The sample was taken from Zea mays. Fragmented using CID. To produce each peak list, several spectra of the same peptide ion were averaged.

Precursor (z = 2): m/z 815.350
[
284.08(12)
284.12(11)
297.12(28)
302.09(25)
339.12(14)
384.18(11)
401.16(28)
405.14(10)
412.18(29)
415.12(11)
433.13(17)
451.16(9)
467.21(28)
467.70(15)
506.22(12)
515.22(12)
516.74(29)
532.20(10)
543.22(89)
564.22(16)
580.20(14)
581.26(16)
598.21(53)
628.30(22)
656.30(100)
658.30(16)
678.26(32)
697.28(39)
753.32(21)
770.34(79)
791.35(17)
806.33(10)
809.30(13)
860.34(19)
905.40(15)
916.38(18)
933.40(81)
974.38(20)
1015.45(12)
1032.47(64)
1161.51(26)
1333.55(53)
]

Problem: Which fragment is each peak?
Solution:
ion	m/z
y2 +MF	297.12
y5 +EGD	598.21
y6 +V	697.28
y7 +Y	860.34
y8 +N	974.38
b3 +PAD	284.12
b5 +GA	412.18
b6 +M	543.22
b7 +I	656.30
b8 +N	770.34
b9 +Y	933.40
b10 +V	1032.47
b11 +E	1161.51
b13 +GD	1333.55
y4-H2O	451.16
y5-H2O	580.20
b8-NH3	753.32
b9-NH3	916.38
b10-NH3	1015.45
a5	384.18
a6	515.22
a7	628.30
a9	905.40
precursor-H2O++	806.33
internal-EGD-H2O	284.08
internal-EGD	302.09
internal-VEGD	401.16
internal-EGDM	433.13
internal-NYVE	506.22

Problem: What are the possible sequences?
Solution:
1. PADGAMINYVEGDMF, firm